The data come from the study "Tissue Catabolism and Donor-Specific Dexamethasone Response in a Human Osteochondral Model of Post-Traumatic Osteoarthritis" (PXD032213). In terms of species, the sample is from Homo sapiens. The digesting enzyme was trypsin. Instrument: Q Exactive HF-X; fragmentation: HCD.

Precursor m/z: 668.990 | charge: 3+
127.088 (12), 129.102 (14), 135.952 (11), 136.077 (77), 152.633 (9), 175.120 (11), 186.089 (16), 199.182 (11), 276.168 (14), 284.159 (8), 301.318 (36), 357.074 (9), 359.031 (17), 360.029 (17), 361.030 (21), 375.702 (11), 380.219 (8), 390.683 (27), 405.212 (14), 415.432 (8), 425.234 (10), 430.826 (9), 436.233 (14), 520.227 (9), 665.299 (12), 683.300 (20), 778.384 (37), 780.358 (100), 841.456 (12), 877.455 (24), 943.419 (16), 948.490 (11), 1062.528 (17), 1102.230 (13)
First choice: ANLHGGDLVANYPYDETR (99%)
Modifications: none | Chemical formula: C87H129N25O30 | Calculated mass: 2003.9337 Da | Bond coverage: 13 of 17 | Protein's organism: Homo sapiens | Cleavage: one end was not made by the enzyme
Annotation: [(780.358, "y6"), (136.077, "imm. Y"), (778.384, "b8"), (390.683, "y6(2+)"), (877.455, "b9"), (683.300, "y5"), (1062.528, "b11"), (943.419, "y7"), (186.089, "b2"), (405.212, "y3"), (436.233, "b4"), (276.168, "y2"), (665.299, "b7"), (175.120, "y1"), (948.490, "b10"), (520.227, "y4")]